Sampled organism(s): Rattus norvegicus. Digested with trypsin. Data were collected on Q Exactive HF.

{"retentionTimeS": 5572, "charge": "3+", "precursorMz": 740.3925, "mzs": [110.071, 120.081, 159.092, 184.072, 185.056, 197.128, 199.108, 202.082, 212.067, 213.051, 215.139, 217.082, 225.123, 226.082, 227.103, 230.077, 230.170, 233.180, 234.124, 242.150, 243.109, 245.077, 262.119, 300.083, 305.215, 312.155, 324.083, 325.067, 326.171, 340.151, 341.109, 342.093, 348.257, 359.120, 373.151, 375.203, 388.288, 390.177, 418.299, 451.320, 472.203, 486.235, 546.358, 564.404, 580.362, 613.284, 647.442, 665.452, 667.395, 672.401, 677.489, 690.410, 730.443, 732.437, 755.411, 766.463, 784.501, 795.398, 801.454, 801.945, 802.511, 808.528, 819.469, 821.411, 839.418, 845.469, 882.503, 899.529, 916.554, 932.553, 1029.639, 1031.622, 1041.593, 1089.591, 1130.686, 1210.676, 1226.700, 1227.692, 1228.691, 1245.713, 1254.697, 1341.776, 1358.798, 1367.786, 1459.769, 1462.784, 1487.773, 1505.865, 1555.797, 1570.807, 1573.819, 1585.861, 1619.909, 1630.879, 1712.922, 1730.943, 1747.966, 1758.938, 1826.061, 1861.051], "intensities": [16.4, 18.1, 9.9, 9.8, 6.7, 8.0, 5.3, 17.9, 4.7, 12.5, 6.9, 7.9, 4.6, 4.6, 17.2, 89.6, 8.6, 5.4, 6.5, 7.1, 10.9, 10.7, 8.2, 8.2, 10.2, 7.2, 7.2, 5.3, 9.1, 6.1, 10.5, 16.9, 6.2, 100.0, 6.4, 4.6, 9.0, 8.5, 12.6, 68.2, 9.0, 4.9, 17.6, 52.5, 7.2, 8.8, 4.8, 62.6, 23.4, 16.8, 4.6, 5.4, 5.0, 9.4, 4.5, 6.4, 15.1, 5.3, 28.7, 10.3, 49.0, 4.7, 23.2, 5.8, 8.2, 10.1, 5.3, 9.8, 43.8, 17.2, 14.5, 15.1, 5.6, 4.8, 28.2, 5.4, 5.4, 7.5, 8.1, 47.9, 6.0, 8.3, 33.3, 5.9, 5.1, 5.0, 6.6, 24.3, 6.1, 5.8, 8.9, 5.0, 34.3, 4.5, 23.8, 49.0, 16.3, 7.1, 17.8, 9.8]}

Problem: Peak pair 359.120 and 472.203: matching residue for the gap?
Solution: The spacing of 113.083 matches leucine or isoleucine (L/I), whose residue mass is 113.084.

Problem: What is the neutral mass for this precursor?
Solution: From (m/z − 1.00728) × 3 we get 2218.156 Da.

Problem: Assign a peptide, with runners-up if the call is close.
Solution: NDEIQNFIDTLNHTLK[TMTpro]
Confidence: 99%

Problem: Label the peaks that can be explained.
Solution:
ion	m/z
y1	451.320
y2	564.404
y3	665.452
y4	802.511
y5	916.554
y6	1029.639
y7	1130.686
y8	1245.713
y9	1358.798
y10	1505.865
y11	1619.909
y12	1747.966
y13	1861.051
b2	230.077
b3	359.120
b4	472.203
y3-H2O	647.442
y4-H2O	784.501
y5-NH3	899.529
y8-H2O	1227.692
y8-NH3	1228.691
y9-NH3	1341.776
y11-H2O²⁺	801.454
y11-NH3²⁺	801.945
y12-NH3	1730.943
b2-H2O	212.067
b2-NH3	213.051
b3-H2O	341.109
b3-NH3	342.093
a2	202.082
int. TL-H2O	197.128
int. TL	215.139
int. DT	217.082
int. NF-CO	234.124
int. IQ	242.150
int. QN	243.109
int. DE	245.077
int. NF	262.119
int. NFI	375.203
int. QNF	390.177
Imm-H	110.071
Imm-F	120.081
cleaved tag	305.215

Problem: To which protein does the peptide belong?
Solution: Fibronectin type III and SPRY domain containing 1-like (Fsd1l, A0A0G2JZ60), residues 19 to 34; the same sequence is also encoded elsewhere (other genes: 1).

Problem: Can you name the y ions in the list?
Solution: y1, y2, y3, y4, y5, y6, y7, y8, y9, y10, y11, y12 and y13.

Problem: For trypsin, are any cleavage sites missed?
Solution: None.